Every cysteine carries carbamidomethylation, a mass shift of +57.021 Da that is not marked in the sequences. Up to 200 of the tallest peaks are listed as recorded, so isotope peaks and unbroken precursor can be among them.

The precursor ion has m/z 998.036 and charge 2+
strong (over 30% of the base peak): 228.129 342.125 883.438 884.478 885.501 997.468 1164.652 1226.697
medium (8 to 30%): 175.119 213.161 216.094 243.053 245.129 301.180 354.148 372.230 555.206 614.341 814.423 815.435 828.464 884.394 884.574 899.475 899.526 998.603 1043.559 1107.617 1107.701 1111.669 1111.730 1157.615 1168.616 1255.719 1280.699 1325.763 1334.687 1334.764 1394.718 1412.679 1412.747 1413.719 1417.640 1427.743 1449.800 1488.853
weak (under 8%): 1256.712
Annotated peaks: 614.34 y6, 885.50 y9 +GLT, 1111.67 y11 +IL, 1226.70 y12 +D, 1325.76 y13 +V, 884.48 y17++, 884.39 b8
Assignment: INPEDTVDILGLTELAPGK
Conf.: good, 90%
PTMs: none | Formula: C88H147N21O31 | Calculated monoisotopic mass: 1994.0572 Da | Share of listed intensity explained: 27% | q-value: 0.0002 | Residues whose order the peaks leave open: I1-N2, P3-T6, G11-T13, E14-K19

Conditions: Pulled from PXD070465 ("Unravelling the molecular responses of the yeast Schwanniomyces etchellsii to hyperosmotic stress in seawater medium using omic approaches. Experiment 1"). Proteins were subjected to digestion with trypsin. For these measurements the instrument was TripleTOF 6600+.